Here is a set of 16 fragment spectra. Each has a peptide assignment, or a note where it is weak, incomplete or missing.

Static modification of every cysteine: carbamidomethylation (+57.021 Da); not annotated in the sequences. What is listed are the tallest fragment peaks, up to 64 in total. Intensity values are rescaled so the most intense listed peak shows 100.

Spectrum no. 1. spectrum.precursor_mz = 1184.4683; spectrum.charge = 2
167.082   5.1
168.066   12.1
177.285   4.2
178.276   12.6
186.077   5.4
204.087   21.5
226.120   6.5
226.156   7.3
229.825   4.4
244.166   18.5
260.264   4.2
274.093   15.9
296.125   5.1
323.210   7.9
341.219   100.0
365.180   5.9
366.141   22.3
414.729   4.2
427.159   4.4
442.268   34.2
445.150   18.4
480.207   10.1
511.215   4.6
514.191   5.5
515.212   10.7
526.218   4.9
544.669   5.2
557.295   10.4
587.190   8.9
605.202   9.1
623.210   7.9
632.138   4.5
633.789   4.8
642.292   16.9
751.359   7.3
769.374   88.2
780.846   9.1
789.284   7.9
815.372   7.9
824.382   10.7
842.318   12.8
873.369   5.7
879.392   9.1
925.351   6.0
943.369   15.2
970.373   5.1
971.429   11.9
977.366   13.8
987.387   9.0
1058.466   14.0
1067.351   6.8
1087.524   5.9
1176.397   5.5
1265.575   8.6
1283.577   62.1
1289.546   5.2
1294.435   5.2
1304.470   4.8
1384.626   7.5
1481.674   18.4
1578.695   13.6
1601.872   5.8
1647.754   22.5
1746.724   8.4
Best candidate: SSGSSGCPS[+79.9663]PTPQSSDPDDTPPK
Probability correct: 99%
Not ruled out: none in contention
Ion assignments:
y(3) 341.219
y(7) 769.374
y(12) 1283.577
y(4) 442.268
y(16)-H3PO4 1647.754
y(2) 244.166
y(14) 1481.674
y(12)++ 642.292
y(10) 1058.466
y(9) 971.429
y(16)-H3PO4++ 824.382
PQSSD internal 515.212
y(5) 557.295
b(7)-H2O 605.202
b(11)-H3PO4 987.387
y(12)-H2O 1265.575
b(9)-H3PO4 789.284
y(3)-H2O 323.210
b(7) 623.210
y(13) 1384.626
y(7)-H2O 751.359
y(2)-H2O 226.156
b(11)-H2O 1067.351
PQ internal 226.120
y(16)++ 873.369
PDDTP internal 526.218

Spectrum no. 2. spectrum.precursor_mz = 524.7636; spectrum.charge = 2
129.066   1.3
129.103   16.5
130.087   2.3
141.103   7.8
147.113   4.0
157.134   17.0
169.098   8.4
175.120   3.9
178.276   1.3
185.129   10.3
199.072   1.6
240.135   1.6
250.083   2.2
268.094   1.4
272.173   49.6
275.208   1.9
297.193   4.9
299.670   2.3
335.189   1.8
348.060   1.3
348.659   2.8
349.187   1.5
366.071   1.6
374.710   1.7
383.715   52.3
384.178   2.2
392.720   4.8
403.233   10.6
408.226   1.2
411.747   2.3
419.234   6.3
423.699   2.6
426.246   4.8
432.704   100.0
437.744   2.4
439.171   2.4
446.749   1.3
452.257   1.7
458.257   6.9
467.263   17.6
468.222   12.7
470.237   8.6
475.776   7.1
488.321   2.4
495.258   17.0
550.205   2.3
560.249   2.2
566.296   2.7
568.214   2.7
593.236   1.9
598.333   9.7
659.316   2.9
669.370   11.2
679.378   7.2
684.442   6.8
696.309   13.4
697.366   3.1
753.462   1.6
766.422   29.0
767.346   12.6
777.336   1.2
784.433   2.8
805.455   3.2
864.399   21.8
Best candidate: not identified

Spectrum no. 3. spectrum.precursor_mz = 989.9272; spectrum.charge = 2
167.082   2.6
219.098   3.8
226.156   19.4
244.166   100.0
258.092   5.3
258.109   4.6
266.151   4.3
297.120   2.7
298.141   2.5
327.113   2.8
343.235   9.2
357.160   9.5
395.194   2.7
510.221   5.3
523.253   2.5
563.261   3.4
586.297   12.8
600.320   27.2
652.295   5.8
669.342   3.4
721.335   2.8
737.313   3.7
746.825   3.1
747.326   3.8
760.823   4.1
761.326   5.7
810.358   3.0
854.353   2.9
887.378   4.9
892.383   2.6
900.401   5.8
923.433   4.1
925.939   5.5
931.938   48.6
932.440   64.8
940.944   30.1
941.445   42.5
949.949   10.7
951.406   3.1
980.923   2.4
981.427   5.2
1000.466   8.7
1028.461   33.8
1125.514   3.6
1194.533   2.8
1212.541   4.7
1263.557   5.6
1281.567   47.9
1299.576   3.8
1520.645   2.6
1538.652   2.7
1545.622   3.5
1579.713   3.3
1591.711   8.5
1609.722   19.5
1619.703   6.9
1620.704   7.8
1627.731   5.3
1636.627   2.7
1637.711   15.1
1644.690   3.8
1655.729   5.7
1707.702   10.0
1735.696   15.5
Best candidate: no confident match

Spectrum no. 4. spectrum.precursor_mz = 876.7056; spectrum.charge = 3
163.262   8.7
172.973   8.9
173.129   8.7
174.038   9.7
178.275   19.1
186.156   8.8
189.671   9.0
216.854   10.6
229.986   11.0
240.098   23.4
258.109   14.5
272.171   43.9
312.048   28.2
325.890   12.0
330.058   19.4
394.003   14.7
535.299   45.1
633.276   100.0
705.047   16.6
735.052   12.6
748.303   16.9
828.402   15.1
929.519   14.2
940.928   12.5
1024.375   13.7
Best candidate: unidentified

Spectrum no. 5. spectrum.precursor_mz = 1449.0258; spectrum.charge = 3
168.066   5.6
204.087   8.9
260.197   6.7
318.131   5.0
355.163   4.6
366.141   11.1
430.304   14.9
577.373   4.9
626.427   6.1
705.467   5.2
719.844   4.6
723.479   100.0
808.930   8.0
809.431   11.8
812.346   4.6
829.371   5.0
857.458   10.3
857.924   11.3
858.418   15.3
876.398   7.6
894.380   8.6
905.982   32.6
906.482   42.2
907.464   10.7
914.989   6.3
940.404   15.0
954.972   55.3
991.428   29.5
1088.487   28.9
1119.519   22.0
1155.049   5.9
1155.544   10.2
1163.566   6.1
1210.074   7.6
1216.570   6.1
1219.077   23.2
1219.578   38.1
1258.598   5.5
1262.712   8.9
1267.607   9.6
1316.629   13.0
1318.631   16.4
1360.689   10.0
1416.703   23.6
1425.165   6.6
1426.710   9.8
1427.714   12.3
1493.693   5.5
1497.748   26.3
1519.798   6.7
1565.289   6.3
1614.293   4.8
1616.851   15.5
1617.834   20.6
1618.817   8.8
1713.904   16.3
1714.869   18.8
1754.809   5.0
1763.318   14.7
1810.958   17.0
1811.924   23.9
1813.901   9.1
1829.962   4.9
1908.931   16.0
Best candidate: no confident match

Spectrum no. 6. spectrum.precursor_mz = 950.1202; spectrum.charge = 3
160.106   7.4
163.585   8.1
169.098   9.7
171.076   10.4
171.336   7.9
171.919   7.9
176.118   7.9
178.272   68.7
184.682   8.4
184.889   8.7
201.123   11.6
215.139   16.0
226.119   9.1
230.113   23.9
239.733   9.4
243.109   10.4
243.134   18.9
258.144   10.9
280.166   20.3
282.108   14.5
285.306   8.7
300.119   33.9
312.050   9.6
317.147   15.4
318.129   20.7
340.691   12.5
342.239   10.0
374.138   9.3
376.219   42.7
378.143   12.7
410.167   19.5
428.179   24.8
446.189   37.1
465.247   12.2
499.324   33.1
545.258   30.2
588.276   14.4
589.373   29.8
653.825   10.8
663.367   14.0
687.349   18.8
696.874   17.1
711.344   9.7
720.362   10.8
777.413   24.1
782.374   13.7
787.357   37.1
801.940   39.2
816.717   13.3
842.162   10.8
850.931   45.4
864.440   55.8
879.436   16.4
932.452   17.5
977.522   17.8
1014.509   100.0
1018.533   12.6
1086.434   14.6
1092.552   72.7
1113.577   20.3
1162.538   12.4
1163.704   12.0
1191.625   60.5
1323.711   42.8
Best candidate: no peptide assigned

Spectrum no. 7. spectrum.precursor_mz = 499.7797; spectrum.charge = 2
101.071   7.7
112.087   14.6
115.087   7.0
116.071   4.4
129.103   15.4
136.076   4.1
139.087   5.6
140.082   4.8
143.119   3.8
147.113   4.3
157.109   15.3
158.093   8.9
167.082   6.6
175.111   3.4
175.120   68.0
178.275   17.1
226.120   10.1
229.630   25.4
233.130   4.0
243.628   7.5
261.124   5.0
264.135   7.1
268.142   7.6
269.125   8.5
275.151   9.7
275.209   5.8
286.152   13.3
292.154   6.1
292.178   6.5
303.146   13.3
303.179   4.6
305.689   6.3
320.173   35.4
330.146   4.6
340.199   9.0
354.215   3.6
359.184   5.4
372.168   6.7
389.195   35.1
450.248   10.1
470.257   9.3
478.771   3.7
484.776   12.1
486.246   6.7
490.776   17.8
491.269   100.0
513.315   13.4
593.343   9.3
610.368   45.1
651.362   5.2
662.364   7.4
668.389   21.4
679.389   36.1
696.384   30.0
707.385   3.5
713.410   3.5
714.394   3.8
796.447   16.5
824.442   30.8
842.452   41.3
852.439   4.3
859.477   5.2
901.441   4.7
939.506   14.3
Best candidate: no peptide assigned

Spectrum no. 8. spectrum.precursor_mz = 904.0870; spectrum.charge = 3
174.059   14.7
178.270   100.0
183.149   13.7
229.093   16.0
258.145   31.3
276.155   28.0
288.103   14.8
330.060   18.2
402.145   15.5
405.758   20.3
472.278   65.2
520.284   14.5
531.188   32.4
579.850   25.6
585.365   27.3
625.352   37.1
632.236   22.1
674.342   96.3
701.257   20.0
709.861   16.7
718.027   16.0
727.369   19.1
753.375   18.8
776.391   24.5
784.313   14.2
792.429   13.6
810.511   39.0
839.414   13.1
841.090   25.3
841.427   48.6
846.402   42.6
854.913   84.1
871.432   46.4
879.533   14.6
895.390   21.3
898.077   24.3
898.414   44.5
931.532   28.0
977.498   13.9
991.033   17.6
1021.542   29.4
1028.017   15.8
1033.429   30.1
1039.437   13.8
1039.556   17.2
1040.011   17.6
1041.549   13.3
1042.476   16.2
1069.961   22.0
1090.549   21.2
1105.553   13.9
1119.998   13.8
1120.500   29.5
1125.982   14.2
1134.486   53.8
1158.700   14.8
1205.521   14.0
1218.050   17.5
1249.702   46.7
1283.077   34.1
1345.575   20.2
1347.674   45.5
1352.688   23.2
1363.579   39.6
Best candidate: [+42.0106]-MNNETSGKETASAPLCS[+79.9663]PKLPVEK
Probability correct: 99%
Not ruled out: none in contention
Ion assignments:
y(11)++ 674.342
y(4) 472.278
b(10) 1134.486
y(11)-H3PO4 1249.702
precursor-H3PO4+++ 871.432
y(11) 1347.674
precursor-NH3+++ 898.414
y(23)+++ 846.402
b(13) 1363.579
y(7) 810.511
y(11)-H3PO4++ 625.352
b(4) 531.188
y(2)-H2O 258.145
b(9) 1033.429
y(9)-NH3 1120.500
y(2) 276.155
y(5) 585.365
precursor-H2O+++ 898.077
b(5) 632.236
y(20)++ 1090.549
y(7)++ 405.758
b(13)-H2O 1345.575
b(6)-H2O 701.257
y(13)++ 753.375
y(19)-H3PO4++ 991.033
y(19)++ 1040.011
b(22)++ 1218.050
y(9)-H3PO4 1039.556
y(12)++ 709.861
NN internal 229.093
b(3) 402.145
b(2) 288.103
b(1) 174.059
y(8)-H3PO4 879.533
y(9)-H3PO4++ 520.284
b(11) 1205.521
y(8) 977.498
b(20)++ 1119.998
y(20)-H3PO4++ 1041.549
y(15)++ 839.414

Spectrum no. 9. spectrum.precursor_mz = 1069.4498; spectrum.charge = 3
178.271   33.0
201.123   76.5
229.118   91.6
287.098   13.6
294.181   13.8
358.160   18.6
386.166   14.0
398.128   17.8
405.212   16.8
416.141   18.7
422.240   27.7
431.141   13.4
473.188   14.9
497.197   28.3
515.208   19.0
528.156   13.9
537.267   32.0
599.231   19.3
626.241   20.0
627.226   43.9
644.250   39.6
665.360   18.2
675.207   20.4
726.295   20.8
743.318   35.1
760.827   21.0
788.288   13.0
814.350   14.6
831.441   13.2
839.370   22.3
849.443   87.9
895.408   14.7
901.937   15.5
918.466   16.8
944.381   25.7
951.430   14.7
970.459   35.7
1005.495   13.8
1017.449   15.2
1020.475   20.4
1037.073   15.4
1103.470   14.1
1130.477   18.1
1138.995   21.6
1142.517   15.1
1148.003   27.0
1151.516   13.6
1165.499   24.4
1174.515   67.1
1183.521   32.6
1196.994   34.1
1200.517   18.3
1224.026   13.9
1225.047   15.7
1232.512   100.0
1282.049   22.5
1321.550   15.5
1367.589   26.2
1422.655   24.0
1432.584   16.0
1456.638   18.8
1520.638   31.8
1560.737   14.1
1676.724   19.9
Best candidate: VEEDGNVADEDDEIGVAQM[+15.9949]ASS[+79.9663]PSKDQFK
Probability correct: 95%
Not ruled out: none in contention
Ion assignments:
y(22)++ 1232.512
b(2) 229.118
y(7) 849.443
a(2) 201.123
y(10) 1174.515
b(6)-NH3 627.226
b(6) 644.250
b(7) 743.318
y(21)++ 1196.994
y(22)-H3PO4++ 1183.521
y(4) 537.267
y(13) 1520.638
y(3) 422.240
y(21)-H3PO4++ 1148.003
y(25)++ 1367.589
y(13)-H3PO4 1422.655
y(23)++ 1282.049
y(13)++ 760.827
b(7)-NH3 726.295
b(6)-H2O 626.241
y(15) 1676.724
y(13)-CH4SO 1456.638
EDGN internal 416.141
b(3) 358.160
y(22)-CH4SO++ 1200.517
y(5) 665.360
y(20)-H2O++ 1130.477
y(3)-NH3 405.212
y(8)-H3PO4 918.466
y(12)-NH3 1432.584
y(11) 1321.550
y(18)++ 1017.449
b(4) 473.188
y(17)-NH3++ 951.430
y(16)++ 895.408
b(8) 814.350
y(9) 1103.470
DGNV internal 386.166
y(2) 294.181
y(9)-H3PO4 1005.495
DGN internal 287.098
EEDG internal 431.141
y(7)-H2O 831.441

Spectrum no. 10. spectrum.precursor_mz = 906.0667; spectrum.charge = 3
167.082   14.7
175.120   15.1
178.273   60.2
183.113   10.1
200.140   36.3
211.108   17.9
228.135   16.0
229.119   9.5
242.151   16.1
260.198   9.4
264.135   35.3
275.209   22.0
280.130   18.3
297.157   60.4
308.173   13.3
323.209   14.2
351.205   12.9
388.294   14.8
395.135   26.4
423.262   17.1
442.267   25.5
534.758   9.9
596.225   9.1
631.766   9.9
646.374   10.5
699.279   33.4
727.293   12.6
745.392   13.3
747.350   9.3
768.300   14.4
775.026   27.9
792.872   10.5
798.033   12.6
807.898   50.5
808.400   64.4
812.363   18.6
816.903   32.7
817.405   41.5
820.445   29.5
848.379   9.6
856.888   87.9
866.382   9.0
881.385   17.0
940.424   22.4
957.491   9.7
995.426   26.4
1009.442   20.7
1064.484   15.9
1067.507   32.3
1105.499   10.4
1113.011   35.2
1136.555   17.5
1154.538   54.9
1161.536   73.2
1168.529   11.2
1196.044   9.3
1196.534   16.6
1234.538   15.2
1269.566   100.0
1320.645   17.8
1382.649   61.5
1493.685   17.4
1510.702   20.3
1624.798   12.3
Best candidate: NLS[+79.9663]PPNCTELQIDSCSSSEEIKK
Probability correct: 99%
Not ruled out: none in contention
Ion assignments:
y(11) 1269.566
y(20)++ 1161.536
y(12) 1382.649
b(3)-H3PO4 297.157
y(10) 1154.538
a(2) 200.140
y(19)++ 1113.011
PPNCTE internal 699.279
y(9) 1067.507
y(7) 820.445
b(9)-H3PO4 995.426
b(3) 395.135
y(2) 275.209
y(13) 1510.702
b(2)-NH3 211.108
y(13)-NH3 1493.685
y(21)-H3PO4++ iso1 1196.534
LQ internal 242.151
b(2) 228.135
y(18)++ 1064.484
y(3) 388.294
y(5) 646.374
ID internal 229.119
y(21)-H3PO4++ 1196.044
y(13)-NH3++ 747.350
b(8)-H3PO4 866.382

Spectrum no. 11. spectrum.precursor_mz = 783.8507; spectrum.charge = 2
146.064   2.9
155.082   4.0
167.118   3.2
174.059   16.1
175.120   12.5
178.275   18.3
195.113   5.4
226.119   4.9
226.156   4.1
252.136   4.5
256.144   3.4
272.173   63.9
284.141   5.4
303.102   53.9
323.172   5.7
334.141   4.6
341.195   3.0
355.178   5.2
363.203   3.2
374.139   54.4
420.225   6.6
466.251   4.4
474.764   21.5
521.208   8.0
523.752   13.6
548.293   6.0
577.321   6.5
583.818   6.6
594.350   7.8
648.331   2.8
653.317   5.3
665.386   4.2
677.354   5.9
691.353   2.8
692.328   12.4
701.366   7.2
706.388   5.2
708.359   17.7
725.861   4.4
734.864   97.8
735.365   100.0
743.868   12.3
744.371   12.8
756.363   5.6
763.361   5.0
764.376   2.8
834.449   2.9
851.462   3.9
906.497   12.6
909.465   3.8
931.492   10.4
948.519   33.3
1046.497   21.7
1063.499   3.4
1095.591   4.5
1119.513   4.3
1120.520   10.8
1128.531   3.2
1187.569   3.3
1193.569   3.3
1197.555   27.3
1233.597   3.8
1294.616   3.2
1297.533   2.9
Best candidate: [+42.0106]-MEAFPWAPRS[+79.9663]PR
Probability correct: 99%
Not ruled out: none in contention
Ion assignments:
precursor-H3PO4++ iso1 735.365
precursor-H3PO4++ 734.864
y(2) 272.173
b(3) 374.139
b(2) 303.102
y(8)-H3PO4 948.519
b(10)-H3PO4 1197.555
y(8) 1046.497
y(8)-H3PO4++ 474.764
b(1) 174.059
y(8)++ 523.752
y(1) 175.120
y(5) 692.328
b(4) 521.208
y(5)-H3PO4 594.350
y(10)-H3PO4++ 583.818
y(9)-H3PO4++ 548.293
PW internal 284.141
PWA internal 355.178
y(6) 763.361
y(9)-H3PO4 1095.591
y(6)-H3PO4 665.386
y(7)-H3PO4 851.462
PW-CO internal 256.144
y(9) 1193.569
b(9) 1128.531
b(11)-H3PO4 1294.616
y(3)-H3PO4 341.195
a(1) 146.064
y(6) iso1 764.376

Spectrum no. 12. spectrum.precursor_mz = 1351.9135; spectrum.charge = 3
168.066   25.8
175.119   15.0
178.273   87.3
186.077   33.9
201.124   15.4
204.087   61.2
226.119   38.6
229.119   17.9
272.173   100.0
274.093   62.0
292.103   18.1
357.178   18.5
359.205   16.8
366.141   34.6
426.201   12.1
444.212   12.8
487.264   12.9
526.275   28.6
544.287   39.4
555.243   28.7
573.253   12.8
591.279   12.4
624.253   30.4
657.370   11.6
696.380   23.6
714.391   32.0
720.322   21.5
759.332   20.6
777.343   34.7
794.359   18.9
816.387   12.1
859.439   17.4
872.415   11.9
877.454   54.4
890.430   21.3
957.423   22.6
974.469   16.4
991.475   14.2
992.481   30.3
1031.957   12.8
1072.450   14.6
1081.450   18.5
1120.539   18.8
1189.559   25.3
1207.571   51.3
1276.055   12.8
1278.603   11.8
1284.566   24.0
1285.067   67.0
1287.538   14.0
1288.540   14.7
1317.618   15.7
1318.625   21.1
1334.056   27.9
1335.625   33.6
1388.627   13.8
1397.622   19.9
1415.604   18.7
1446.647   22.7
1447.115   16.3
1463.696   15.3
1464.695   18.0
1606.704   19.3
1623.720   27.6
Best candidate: DLQSEFGITGDPQPSSFSPS[+79.9663]SWCQGASQDYGLGGASPR
Probability correct: 35%
Not ruled out: DLQSEFGITGDPQPSSFS[+79.9663]PSSWCQGASQDYGLGGASPR - 30%; DLQSEFGITGDPQPSSFSPSS[+79.9663]WCQGASQDYGLGGASPR - 20%; DLQSEFGITGDPQPSS[+79.9663]FSPSSWCQGASQDYGLGGASPR - 5%
Ion assignments (top candidate):
y(2) 272.173
y(25)-H3PO4++ iso1 1285.067
y(9) 877.454
y(12) 1207.571
y(6) 544.287
PQ internal 226.119
b(7) 777.343
y(14) 1335.625
y(8) 714.391
y(10) 992.481
b(5)-H2O 555.243
y(6)-H2O 526.275
y(16) 1623.720
y(12)-H2O 1189.559
y(25)-H3PO4++ 1284.566
y(8)-H2O 696.380
b(6) 720.322
b(8) 890.430
y(14)-H2O iso1 1318.625
b(7)-H2O 759.332
y(16)-NH3 1606.704
y(11) 1120.539
b(3) 357.178
y(15) iso1 1464.695
b(2) 229.119
y(9)-H2O 859.439
y(3) 359.205
y(14)-H2O 1317.618
a(2) 201.124
y(15) 1463.696
y(1) 175.119
b(9) 991.475
b(13) 1388.627
y(5) 487.264
b(5) 573.253
b(4) 444.212
y(20)-H3PO4++ 1031.957
b(4)-H2O 426.201
b(8)-H2O 872.415
y(13) 1278.603
y(7) 657.370

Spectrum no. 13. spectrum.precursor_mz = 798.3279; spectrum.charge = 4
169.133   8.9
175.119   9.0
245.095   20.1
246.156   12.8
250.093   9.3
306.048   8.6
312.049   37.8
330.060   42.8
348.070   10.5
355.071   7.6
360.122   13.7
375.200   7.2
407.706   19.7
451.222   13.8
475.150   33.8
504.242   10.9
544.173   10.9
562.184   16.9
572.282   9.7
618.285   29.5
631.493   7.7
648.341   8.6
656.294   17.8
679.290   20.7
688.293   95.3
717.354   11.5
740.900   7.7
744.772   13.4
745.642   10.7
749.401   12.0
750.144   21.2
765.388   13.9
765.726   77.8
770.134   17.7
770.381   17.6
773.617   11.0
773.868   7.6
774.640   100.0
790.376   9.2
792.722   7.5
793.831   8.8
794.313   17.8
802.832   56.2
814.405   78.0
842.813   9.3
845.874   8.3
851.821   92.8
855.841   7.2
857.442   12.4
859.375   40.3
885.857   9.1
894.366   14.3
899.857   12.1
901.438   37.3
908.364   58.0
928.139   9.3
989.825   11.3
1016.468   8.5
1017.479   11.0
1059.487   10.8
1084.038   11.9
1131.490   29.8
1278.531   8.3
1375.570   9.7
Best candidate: SKES[+79.9663]VHNHSDGDDVDIPM[+15.9949]DDSPVNEEAR
Probability correct: 35%
Not ruled out: S[+79.9663]KESVHNHSDGDDVDIPM[+15.9949]DDSPVNEEAR - 35%; SKESVHNHS[+79.9663]DGDDVDIPM[+15.9949]DDSPVNEEAR - 25%
Ion assignments (top candidate):
y(12)++ 688.293
b(15)++ 851.821
y(7) 814.405
b(16)++ 908.364
b(15)-H3PO4++ 802.832
b(16)-H3PO4++ 859.375
y(8) 901.438
PM[+15.9949]DD internal 475.150
y(10) 1131.490
y(5) 618.285
y(12)-H2O++ 679.290
PM[+15.9949] internal 245.095
y(7)++ 407.706
b(14)++ 794.313
y(12)-CH4SO++ 656.294
PM[+15.9949]DDS internal 562.184
y(8)++ 451.222
PM[+15.9949]D internal 360.122
b(13)++ 744.772
y(2) 246.156
b(16)-NH3++ 899.857
y(6) 717.354
y(4) 504.242
y(12) 1375.570
b(15)-H2O++ 842.813
y(1) 175.119
precursor-H2O++++ 793.831
y(9) 1016.468
y(11) 1278.531
y(3) 375.200

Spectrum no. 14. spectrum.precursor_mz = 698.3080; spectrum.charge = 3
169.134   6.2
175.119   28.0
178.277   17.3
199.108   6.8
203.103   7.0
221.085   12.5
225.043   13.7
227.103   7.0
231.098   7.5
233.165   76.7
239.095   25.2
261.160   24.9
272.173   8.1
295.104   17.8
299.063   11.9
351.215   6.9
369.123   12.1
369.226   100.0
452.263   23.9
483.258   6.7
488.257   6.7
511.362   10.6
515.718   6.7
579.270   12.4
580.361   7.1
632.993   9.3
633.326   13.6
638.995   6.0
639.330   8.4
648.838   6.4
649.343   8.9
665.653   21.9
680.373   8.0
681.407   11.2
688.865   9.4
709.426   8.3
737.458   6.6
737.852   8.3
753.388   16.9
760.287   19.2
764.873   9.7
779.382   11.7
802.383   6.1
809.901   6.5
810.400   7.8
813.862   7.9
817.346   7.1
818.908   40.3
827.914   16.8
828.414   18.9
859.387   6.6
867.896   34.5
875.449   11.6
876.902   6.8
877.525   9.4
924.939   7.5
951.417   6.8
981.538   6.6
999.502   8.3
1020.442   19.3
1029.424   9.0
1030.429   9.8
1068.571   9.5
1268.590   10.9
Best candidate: FLMECRNS[+79.9663]PVTKT[+79.9663]PPR
Probability correct: 98%
Not ruled out: none in contention
Ion assignments:
y(3) 369.226
a(2) 233.165
y(14)-H3PO4++ 867.896
y(1) 175.119
b(2) 261.160
y(4)-H3PO4 452.263
precursor-H3PO4+++ 665.653
b(8)-H3PO4 1020.442
y(6) 779.382
y(6)-H3PO4 681.407
y(8)-H3PO4 877.525
y(12)-H3PO4++ 737.852
y(2) 272.173
b(13)-H3PO4++ 813.862
y(5)-H3PO4 580.361
y(3)-H2O 351.215
b(7) 951.417
y(8)++ 488.257
y(13)-H3PO4++ 802.383

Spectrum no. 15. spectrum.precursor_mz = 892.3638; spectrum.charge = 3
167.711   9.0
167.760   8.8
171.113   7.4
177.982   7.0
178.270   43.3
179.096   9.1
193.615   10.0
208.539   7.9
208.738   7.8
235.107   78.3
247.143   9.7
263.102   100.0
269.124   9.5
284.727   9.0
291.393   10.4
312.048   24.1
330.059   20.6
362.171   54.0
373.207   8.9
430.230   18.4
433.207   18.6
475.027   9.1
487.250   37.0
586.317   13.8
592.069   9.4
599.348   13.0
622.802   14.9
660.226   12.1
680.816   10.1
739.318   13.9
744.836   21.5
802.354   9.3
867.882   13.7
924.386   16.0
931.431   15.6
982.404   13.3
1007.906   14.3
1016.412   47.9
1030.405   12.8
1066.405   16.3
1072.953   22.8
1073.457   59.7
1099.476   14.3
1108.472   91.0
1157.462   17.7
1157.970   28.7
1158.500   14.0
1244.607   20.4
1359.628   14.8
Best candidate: DFVALS[+79.9663]DDEDEDGKQNCAVGGPEK
Probability correct: 99%
Not ruled out: none in contention
Ion assignments:
b(2) 263.102
y(21)-H3PO4++ 1108.472
a(2) 235.107
b(3) 362.171
y(19)-H3PO4++ 1016.412
y(5) 487.250
y(21)++ iso1 1157.970
y(20)-H3PO4++ 1072.953
y(14)++ 744.836
y(12) 1244.607
b(4) 433.207
y(4) 430.230
y(21)++ 1157.462
y(17)++ 924.386
y(9) 931.431
y(12)++ 622.802
y(13) 1359.628
y(6) 586.317
FV internal 247.143
y(15)++ 802.354
y(3) 373.207
VA internal 171.113

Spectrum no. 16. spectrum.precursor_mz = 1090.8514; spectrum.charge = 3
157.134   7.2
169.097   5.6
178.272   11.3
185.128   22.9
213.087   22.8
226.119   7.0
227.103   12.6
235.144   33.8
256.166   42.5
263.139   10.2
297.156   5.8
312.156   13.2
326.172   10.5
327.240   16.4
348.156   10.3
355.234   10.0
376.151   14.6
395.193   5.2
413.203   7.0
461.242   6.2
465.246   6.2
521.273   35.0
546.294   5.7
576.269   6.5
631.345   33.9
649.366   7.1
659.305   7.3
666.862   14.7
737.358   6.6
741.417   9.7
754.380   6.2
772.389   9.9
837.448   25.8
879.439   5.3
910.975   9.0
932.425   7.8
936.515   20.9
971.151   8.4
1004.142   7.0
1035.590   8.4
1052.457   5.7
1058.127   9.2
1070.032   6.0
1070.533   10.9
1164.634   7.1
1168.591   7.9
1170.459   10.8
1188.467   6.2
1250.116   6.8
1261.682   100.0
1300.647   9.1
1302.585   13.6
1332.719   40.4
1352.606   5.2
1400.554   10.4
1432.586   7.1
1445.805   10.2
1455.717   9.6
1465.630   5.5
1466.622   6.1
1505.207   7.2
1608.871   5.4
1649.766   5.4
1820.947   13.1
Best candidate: YVPDVT[+79.9663]YTLCGTPDYIAPEVVSTKPYNK
Probability correct: 50%
Not ruled out: YVPDVTYT[+79.9663]LCGTPDYIAPEVVSTKPYNK - 35%; YVPDVTYTLCGT[+79.9663]PDYIAPEVVSTKPYNK - 10%
Ion assignments (top candidate):
y(11) 1261.682
y(12) 1332.719
y(4) 521.273
y(11)++ 631.345
a(2) 235.144
y(7) 837.448
IA internal 185.128
PD internal 213.087
y(8) 936.515
y(12)++ 666.862
PDY internal 376.151
VPD internal 312.156
y(16) 1820.947
PE internal 227.103
y(19)++ iso1 1070.533
PEV internal 326.172
y(13) 1445.805
b(2) 263.139
y(26)-H3PO4++ 1455.717
y(16)++ 910.975
y(9) 1035.590
IA-CO internal 157.134
y(10) 1164.634
b(12)-H2O 1432.586
y(5) 649.366
y(22)-NH3++ 1250.116
y(19)++ 1070.032
AP internal 169.097
y(14) 1608.871

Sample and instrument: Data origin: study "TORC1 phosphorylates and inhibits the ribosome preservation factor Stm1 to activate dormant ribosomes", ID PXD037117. Organisms in this study: Saccharomyces cerevisiae and Homo sapiens. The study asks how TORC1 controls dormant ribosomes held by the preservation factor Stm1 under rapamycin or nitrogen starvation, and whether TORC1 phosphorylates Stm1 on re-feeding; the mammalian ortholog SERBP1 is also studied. Cells lysed in guanidine HCl, reduced, alkylated with chloroacetamide, trypsin digested, C18 desalted, Fe(III)-IMAC phosphopeptide enrichment; EASY-nLC 1200 C18 nanoLC, Orbitrap Fusion Lumos DDA with HCD and Orbitrap MS2. Analysis was carried out on Orbitrap Fusion Lumos.